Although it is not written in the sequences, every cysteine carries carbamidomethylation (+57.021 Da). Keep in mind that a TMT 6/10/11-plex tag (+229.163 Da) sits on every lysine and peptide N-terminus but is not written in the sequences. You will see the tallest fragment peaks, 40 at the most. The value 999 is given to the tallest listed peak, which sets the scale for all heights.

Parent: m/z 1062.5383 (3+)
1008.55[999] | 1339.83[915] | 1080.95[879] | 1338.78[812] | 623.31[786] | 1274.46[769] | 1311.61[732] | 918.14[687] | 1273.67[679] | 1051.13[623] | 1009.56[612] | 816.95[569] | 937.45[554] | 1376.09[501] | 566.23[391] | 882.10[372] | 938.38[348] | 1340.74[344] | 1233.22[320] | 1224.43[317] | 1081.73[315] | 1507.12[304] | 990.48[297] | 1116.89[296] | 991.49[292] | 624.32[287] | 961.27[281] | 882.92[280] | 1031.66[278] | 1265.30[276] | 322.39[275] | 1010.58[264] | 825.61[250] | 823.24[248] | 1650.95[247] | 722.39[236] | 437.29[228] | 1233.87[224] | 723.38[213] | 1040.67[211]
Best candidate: TGQLSWSDSFPTLLASGTVANTVGEDFR
Probability correct: 90%
Also possible: none
Modifications: only the fixed ones | Theoretical neutral mass: 3184.5880 Da | Error: +1.6 ppm | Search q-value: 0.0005 | Protein: Sec16 Sec23-binding domain-containing protein (PAPYR_5208, A0ABQ8ULS4) | Taxon: Paratrimastix pyriformis | Observed mass: 3184.593 Da | Residues the ladder does not order: T1-F10, P11-T12, A15-S16, G17-V19, F27-R28
Matched peaks: y2 +FR (322.39), y3 +D (437.29), y4 +E (566.23), y5 +G (623.31), y6 +V (722.39), y7 +T (823.24), y8 +N (937.45), y9 +A (1008.55), y16++ (825.61), b10 (1338.78), b14++ (882.10), b16++ +AS (961.27), y9-H2O (990.48), y5 isotope (624.32), y8 isotope (938.38), y9 isotope (1009.56)

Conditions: Taxon: Paratrimastix pyriformis. Conditions of this sample: material: cells; tmt channels: differential centrifugation subcellular fractions (LOPIT). Digestion enzyme: trypsin. Instrument: Orbitrap Fusion (fragmentation by CID). Low-resolution MS/MS; allow 0.5 m/z on fragment masses.